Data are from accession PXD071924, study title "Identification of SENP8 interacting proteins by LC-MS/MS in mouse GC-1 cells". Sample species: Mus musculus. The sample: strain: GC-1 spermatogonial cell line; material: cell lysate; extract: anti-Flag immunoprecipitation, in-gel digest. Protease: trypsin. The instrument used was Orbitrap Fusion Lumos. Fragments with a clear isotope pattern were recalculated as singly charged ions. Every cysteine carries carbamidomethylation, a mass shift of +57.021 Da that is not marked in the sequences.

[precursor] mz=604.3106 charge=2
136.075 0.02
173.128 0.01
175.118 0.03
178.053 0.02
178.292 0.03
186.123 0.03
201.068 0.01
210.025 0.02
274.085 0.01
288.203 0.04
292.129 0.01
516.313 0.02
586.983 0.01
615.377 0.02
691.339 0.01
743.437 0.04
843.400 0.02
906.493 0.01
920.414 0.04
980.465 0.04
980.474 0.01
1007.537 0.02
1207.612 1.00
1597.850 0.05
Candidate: M(+15.99)AT(-18.01)YQVVELR (prob. 0.30)
Annotated peaks: 136.075 Y immonium; 175.118 y1; 201.068 b2-H2O; 288.203 y2; 516.313 y4; 615.377 y5; 743.437 y6; 906.493 y7; 920.414 b8; 1207.612 prec